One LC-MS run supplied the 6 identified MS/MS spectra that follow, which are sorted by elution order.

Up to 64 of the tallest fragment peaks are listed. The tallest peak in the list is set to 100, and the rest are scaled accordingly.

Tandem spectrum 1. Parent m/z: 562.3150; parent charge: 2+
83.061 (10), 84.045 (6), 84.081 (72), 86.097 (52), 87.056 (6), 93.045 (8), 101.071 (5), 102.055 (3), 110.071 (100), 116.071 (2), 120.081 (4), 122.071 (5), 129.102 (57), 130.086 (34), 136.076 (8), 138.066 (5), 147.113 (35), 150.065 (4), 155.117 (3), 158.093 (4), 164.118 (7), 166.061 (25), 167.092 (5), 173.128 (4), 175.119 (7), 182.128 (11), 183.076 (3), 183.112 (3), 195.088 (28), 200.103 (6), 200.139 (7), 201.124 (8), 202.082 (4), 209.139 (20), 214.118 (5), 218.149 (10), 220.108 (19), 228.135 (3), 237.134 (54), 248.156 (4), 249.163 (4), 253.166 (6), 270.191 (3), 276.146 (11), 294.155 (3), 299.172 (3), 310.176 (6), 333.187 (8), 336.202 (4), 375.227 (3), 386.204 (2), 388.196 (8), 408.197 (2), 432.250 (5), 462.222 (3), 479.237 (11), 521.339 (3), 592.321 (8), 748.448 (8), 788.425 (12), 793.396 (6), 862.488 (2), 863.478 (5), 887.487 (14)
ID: HGVNALNSLAK
Match probability: 0.99
Modifications: none
Monoisotopic mass: 1122.6146 Da
Share of listed intensity explained: 60%
Taxon: Priestia megaterium
Measured neutral mass: 1122.615 Da
Residues whose order the peaks leave open: H1-G2, N7-S8
Explained peaks: 147.113 y(1), 218.149 y(2), 195.088 b(2), 294.155 b(3), 408.197 b(4), 479.237 b(5), 592.321 b(6), 793.396 b(8), 129.102 y(1)-H2O, 130.086 y(1)-NH3, 200.139 y(2)-H2O, 201.124 y(2)-NH3, 276.146 b(3)-H2O, 388.196 b(8)-H2O 2+, 167.092 a(2), 202.082 int(NS), 214.118 int(VN), 228.135 int(LN), 299.172 int(NAL), 386.204 int(ALNS), 84.081 Imm-K-NH3, 86.097 Imm-L/I, 87.056 Imm-N, 110.071 Imm-H

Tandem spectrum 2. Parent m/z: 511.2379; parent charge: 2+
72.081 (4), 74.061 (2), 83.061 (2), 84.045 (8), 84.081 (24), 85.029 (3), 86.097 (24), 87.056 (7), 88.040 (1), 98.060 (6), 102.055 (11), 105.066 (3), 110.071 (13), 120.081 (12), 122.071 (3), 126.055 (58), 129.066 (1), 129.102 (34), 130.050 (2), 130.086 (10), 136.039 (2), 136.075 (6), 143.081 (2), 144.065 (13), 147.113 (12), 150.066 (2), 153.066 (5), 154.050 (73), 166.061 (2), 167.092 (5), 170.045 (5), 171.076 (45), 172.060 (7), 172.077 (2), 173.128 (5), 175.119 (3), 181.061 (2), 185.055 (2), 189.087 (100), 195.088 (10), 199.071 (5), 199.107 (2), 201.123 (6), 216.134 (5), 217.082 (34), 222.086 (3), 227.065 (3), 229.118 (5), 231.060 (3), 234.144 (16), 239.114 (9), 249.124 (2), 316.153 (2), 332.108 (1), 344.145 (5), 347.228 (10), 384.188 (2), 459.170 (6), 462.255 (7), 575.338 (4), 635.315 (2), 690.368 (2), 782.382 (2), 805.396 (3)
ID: SEDDLDLSK
Match probability: 0.99
Modifications: none
Monoisotopic mass: 1020.4611 Da
Share of listed intensity explained: 48%
Taxon: Priestia megaterium
Measured neutral mass: 1020.461 Da
Residues whose order the peaks leave open: S1-E2
Explained peaks: 147.113 y(1), 234.144 y(2), 347.228 y(3), 462.255 y(4), 575.338 y(5), 690.368 y(6), 805.396 y(7), 217.082 b(2), 332.108 b(3), 129.102 y(1)-H2O, 130.086 y(1)-NH3, 216.134 y(2)-H2O, 199.071 b(2)-H2O, 189.087 a(2), 316.153 int(DLS), 344.145 int(DDL), 459.170 int(DDLD), 84.045 Imm-E-H2O, 84.081 Imm-K-NH3, 86.097 Imm-L/I, 88.040 Imm-D, 102.055 Imm-E

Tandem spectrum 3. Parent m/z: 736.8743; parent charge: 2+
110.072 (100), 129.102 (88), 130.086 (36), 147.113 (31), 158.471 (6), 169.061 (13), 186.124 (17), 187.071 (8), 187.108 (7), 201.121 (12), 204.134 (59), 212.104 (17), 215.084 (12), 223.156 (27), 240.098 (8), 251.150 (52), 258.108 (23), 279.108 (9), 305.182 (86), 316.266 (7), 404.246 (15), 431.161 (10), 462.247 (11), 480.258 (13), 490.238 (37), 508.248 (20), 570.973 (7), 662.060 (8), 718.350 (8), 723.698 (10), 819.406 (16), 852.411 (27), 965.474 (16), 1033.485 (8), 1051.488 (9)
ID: EGALHLDTMTVTGK
Match probability: 0.99
Modifications: none
Monoisotopic mass: 1471.7341 Da
Share of listed intensity explained: 85%
Taxon: Priestia megaterium
Measured neutral mass: 1471.734 Da
Residues whose order the peaks leave open: E1-G2, L4-H5, D7-T10
Explained peaks: 147.113 y(1), 204.134 y(2), 305.182 y(3), 404.246 y(4), 852.411 y(8), 187.071 b(2), 258.108 b(3), 508.248 b(5), 129.102 y(1)-H2O, 130.086 y(1)-NH3, 186.124 y(2)-H2O, 187.108 y(2)-NH3, 169.061 b(2)-H2O, 240.098 b(3)-H2O, 490.238 b(5)-H2O, 718.350 b(7)-H2O, 819.406 b(8)-H2O, 1051.488 b(10)-H2O, 480.258 a(5), 201.121 int(TV), 223.156 int(LH-CO), 251.150 int(LH), 110.072 Imm-H

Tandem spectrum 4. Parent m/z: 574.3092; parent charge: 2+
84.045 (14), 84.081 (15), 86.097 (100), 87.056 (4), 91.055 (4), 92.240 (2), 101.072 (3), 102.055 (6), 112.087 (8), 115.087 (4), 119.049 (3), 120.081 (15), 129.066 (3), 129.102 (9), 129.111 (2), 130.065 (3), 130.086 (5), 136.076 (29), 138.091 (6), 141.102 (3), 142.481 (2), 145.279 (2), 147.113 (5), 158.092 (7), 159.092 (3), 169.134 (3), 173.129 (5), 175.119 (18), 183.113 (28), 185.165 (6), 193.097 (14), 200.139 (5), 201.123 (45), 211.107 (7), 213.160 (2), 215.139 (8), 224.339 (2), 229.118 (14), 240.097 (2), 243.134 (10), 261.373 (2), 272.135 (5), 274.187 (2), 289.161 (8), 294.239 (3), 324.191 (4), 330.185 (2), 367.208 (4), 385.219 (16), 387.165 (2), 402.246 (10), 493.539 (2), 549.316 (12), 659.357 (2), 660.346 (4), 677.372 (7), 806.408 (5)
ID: EVIEQFLNR
Match probability: 0.99
Modifications: none
Monoisotopic mass: 1146.6033 Da
Share of listed intensity explained: 66%
Taxon: Priestia megaterium
Measured neutral mass: 1146.604 Da
Residues whose order the peaks leave open: E1-V2
Explained peaks: 175.119 y(1), 289.161 y(2), 402.246 y(3), 549.316 y(4), 677.372 y(5), 806.408 y(6), 229.118 b(2), 158.092 y(1)-NH3, 272.135 y(2)-NH3, 385.219 y(3)-NH3, 660.346 y(5)-NH3, 211.107 b(2)-H2O, 324.191 b(3)-H2O, 102.055 a(1), 201.123 a(2), 185.165 int(VI-CO), 213.160 int(VI), 215.139 int(IE-CO), 243.134 int(IE), 84.045 Imm-E-H2O, 86.097 Imm-L/I, 87.056 Imm-N, 101.072 Imm-Q, 112.087 Imm-R-NH3, 120.081 Imm-F

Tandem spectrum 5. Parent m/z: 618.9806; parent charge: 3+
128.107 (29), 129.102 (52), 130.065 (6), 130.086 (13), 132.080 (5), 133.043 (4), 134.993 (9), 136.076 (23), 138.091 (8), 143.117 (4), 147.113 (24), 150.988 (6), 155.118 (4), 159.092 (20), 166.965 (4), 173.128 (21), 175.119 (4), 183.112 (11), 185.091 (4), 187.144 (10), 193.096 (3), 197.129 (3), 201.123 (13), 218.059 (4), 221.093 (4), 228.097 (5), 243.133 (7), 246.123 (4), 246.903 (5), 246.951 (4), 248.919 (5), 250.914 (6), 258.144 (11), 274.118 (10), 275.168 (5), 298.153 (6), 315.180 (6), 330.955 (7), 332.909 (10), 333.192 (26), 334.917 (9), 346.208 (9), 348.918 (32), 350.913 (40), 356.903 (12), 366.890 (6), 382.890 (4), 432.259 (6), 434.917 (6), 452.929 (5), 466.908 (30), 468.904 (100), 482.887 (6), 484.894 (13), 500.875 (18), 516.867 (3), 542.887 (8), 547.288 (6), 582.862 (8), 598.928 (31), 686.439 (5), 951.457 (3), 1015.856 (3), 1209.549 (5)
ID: VTLGFKEEQFEDVWK
Match probability: 0.99
Modifications: none
Monoisotopic mass: 1853.9200 Da
Share of listed intensity explained: 27%
Taxon: Priestia megaterium
Measured neutral mass: 1853.920 Da
Residues whose order the peaks leave open: V1-T2, L3-K6, Q9-E11
Explained peaks: 147.113 y(1), 333.192 y(2), 432.259 y(3), 547.288 y(4), 951.457 y(7), 1209.549 y(9), 201.123 b(2), 129.102 y(1)-H2O, 130.086 y(1)-NH3, 315.180 y(2)-H2O, 183.112 b(2)-H2O, 173.128 a(2), 159.092 Imm-W

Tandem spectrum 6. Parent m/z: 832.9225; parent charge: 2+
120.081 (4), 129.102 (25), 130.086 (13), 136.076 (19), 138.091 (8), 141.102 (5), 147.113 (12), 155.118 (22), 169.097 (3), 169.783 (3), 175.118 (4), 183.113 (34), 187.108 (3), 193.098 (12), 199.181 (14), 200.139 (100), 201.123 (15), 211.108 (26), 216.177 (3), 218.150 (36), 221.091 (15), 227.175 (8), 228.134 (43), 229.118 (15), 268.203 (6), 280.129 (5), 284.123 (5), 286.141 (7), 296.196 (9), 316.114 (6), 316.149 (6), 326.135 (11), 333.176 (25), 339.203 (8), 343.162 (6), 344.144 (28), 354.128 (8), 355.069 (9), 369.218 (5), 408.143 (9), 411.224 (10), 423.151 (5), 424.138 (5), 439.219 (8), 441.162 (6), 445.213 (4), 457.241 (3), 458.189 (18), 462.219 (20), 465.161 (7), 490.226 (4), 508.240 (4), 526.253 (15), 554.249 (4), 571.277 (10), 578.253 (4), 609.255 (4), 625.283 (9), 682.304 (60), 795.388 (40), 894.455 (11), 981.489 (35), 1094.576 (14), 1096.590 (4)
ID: NLDDLLSVLGYEDAK
Match probability: 0.99
Modifications: none
Monoisotopic mass: 1663.8305 Da
Share of listed intensity explained: 77%
Taxon: Priestia megaterium
Measured neutral mass: 1663.830 Da
Residues whose order the peaks leave open: N1-L2
Explained peaks: 147.113 y(1), 218.150 y(2), 333.176 y(3), 462.219 y(4), 625.283 y(5), 682.304 y(6), 795.388 y(7), 894.455 y(8), 981.489 y(9), 1094.576 y(10), 228.134 b(2), 343.162 b(3), 458.189 b(4), 571.277 b(5), 129.102 y(1)-H2O, 130.086 y(1)-NH3, 201.123 y(2)-NH3, 316.149 y(3)-NH3, 439.219 y(8)-NH3 2+, 211.108 b(2)-NH3, 326.135 b(3)-NH3, 441.162 b(4)-NH3, 554.249 b(5)-NH3, 200.139 a(2), 169.097 int(SV-H2O), 187.108 int(SV), 193.098 int(GY-CO), 199.181 int(LL-CO), 221.091 int(GY), 227.175 int(LL), 229.118 int(LD), 316.114 int(EDA), 344.144 int(LDD), 408.143 int(YED), 465.161 int(GYED), 136.076 Imm-Y

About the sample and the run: The origin of the sample is Priestia megaterium NBRC 15308 = ATCC 14581. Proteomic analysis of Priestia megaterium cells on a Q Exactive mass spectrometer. Sample details: strain: NBRC 15308 (ATCC 14581). Digestion of the proteins employed trypsin. MS/MS acquired on Q Exactive.